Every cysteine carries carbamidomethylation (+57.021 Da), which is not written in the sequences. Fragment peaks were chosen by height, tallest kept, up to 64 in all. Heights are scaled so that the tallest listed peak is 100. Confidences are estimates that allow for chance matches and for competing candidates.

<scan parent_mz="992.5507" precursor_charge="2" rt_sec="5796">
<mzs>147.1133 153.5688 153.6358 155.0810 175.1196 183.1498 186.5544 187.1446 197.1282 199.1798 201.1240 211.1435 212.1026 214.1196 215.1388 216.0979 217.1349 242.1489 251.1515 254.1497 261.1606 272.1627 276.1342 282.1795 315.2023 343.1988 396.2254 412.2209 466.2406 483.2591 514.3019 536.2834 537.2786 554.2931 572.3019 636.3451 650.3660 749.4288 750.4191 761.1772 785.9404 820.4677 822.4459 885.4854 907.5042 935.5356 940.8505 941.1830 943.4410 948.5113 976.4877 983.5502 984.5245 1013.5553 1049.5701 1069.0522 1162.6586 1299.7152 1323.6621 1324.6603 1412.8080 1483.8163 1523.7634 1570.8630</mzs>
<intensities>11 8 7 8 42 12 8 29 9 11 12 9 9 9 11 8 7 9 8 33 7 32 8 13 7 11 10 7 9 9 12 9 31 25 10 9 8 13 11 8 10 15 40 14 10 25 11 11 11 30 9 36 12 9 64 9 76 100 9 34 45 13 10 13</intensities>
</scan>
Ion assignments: y1 175.1196; y4 466.2406; y5 537.2786; y6 636.3451; y7 749.4288; y8 820.4677; y9 948.5113; y10 1049.5701; y11 1162.6586; y12 1299.7152; y12²⁺ 650.3660; y13 1412.8080; y14 1483.8163; y15 1570.8630; y15²⁺ 785.9404; y18²⁺ 885.4854; b2 215.1388; b3 272.1627; b4 343.1988; b7 572.3019; b9 822.4459; b10 935.5356; b2-H2O 197.1282; b3-H2O 254.1497; b5-H2O 396.2254; b6-H2O 483.2591; b7-H2O 554.2931; a2 187.1446; a4 315.2023; p-H2O²⁺ 983.5502; int. ASG 216.0979; int. LGA 242.1489; int. LH 251.1515
Likeliest peptide: TLGAASALHLTQALVASGFR [0.99]
Molecular formula: C88H146N26O26
Calculated mass: 1983.0902 Da
Cleavages seen: 16 of 19
Protein: Polyketide synthase (MXAN_4528, Q1D3S7)
Location: 1337-1356
Protein's organism: Myxococcus xanthus
Measured neutral mass: 1983.087 Da
Order taken from the database: T1-L2, S17-F19

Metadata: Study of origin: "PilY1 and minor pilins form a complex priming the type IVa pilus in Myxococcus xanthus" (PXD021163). The specimen is from Myxococcus xanthus DK 1622. The sample: strain: DK1622 derivative. Peptides were generated by digestion with trypsin. MS instrument: Q Exactive.